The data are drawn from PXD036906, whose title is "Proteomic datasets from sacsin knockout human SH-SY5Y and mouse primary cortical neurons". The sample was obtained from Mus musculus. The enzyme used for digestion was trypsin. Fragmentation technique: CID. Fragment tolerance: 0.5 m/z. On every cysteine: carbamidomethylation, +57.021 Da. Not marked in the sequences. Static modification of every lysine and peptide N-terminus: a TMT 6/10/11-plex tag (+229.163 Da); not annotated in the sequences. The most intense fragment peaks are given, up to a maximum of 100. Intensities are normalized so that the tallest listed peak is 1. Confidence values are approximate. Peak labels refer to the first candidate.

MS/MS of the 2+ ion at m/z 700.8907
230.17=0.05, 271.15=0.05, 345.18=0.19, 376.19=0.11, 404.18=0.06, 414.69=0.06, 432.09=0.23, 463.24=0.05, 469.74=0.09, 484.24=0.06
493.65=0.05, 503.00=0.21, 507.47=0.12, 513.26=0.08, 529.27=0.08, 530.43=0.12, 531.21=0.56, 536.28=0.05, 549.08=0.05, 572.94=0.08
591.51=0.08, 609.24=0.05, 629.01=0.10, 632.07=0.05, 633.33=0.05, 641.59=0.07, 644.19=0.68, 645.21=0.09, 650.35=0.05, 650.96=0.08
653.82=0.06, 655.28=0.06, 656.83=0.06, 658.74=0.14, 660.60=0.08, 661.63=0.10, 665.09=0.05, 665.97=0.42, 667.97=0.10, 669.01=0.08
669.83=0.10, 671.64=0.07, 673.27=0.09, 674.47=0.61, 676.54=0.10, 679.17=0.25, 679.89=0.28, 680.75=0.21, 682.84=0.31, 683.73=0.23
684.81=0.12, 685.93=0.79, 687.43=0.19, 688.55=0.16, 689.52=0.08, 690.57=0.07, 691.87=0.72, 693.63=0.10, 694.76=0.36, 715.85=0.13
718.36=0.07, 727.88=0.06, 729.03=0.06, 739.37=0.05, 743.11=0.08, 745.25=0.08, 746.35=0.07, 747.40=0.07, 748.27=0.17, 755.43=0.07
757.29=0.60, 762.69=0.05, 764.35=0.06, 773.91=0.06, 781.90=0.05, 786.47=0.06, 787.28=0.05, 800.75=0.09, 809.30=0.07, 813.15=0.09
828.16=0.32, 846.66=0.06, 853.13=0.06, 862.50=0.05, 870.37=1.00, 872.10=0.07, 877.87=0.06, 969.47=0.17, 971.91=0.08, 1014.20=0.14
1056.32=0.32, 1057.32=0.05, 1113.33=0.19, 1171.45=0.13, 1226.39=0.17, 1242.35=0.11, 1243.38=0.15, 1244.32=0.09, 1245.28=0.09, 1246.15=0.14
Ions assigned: 644.19 is y5 | 870.37 is y7 +PE | 969.47 is y8 +V | 1056.32 is y9 +S | 345.18 is b1 +D | 432.09 is b2 +S | 531.21 is b3 +V | 757.29 is b5 +PE | 828.16 is b6 +A | 1014.20 is b7 +W | 1113.33 is b8 +V | 1226.39 is b9 +I | 271.15 is y2-NH3 | 755.43 is y6-H2O | 513.26 is b3-H2O | 739.37 is b5-H2O | 404.18 is a2 | 503.00 is a3 | 691.87 is prec-H2O^2 | 645.21 is y5 iso1 | 1057.32 is y9 iso1
Rank 1: DSVPEAWVIR
Confidence: near certain
Alternative assignments: none
Chemical formula: C61[13C]4H102N15[15N]O18 | Explained intensity: 39% | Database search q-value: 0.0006 | Protein match: Diacylglycerol kinase theta (Dgkq, Q6P5E8) | Position in protein: 373-382 | Precursor neutral mass: 1399.767 Da | Residues whose order the peaks leave open: P4-E5